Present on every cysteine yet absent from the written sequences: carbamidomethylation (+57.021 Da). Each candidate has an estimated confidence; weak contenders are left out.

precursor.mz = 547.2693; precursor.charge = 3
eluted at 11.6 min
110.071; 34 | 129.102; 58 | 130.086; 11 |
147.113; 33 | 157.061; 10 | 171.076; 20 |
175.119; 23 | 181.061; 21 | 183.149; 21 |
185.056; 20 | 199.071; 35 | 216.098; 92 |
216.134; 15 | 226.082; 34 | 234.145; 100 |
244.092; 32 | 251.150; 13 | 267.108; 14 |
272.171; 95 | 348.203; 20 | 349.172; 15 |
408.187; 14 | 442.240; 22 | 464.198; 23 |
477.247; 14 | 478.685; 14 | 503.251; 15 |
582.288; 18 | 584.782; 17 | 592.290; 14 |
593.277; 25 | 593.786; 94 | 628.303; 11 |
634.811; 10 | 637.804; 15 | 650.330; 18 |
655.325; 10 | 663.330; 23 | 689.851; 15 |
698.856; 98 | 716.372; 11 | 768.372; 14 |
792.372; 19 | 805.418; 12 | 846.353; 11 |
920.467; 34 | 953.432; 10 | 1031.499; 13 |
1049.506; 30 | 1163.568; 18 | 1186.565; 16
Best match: NEPLHEKEAKDDSK [almost certain, 99%]
Modified residues: none; Elemental formula: C68H110N20O27; Calculated mass: 1638.7849 Da; Explained intensity: 66%; Bond coverage: 12 of 13; From protein: Leiomodin-1 (LMOD1, P29536); Residues: 274-287; Measured neutral mass: 1638.786 Da; Order not fixed by the main ion series: N1-E2
Identified fragments: 147.11 is y1 | 234.15 is y2 | 349.17 is y3 | 464.20 is y4 | 592.29 is y5 | 663.33 is y6 | 792.37 is y7 | 920.47 is y8 | 1049.51 is y9 | 1186.57 is y10 | 593.79 is y10^2 | 650.33 is y11^2 | 698.86 is y12^2 | 244.09 is b2 | 129.10 is y1-H2O | 130.09 is y1-NH3 | 216.13 is y2-H2O | 584.78 is y10-H2O^2 | 689.85 is y12-H2O^2 | 226.08 is b2-H2O | 637.80 is b11-NH3^2 | 216.10 is a2 | 251.15 is int LH | 267.11 is int HE | 348.20 is int PLH | 477.25 is int EPLH | 110.07 is imm. H

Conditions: The analysed material came from Homo sapiens. Recorded for this sample: clinical group: histologically normal; time: adult; material: urinary bladder; extract: SDS-PAGE gel protein fractionation; method: gel fractionation, LTQ Orbitrap Elite; fraction: 15. Enzyme used for proteolysis: trypsin. Peptides were fragmented with HCD.